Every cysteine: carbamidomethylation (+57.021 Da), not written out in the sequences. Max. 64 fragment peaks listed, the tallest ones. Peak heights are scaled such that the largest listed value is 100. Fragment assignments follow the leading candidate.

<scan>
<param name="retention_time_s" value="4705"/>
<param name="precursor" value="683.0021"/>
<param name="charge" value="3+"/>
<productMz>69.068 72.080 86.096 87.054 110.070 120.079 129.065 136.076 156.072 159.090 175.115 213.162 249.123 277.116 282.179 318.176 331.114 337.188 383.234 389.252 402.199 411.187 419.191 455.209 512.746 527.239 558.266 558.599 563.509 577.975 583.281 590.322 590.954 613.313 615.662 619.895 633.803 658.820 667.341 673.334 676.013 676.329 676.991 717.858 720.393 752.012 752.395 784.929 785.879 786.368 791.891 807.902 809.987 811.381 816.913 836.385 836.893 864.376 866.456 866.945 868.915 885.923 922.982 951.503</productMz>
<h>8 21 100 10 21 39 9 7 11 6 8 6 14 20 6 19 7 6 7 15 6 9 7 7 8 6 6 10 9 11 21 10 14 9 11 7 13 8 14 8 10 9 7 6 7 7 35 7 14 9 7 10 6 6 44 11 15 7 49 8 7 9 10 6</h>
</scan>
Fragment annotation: 72.080 imm V, 86.096 imm L/I, 110.070 imm H, 120.079 imm F, 175.115 y1, 249.123 a2, 277.116 b2, 558.266 y9-NH3^2, 583.281 b10^2, 590.954 y15^3, 633.803 b11^2, 676.991 p-H2O^3, 785.879 y13^2, 836.385 y14^2, 836.893 y14^2 M+1, 885.923 y15^2
ID: FEVTHDVSHLTCADFLR [tentative]

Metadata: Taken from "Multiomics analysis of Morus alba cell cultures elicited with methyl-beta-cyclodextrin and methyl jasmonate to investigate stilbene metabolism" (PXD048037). The material is from Morus alba. Digested with trypsin. The fragmentation method was CID, and the measurements were made on 6550 iFunnel Q-TOF LC/MS.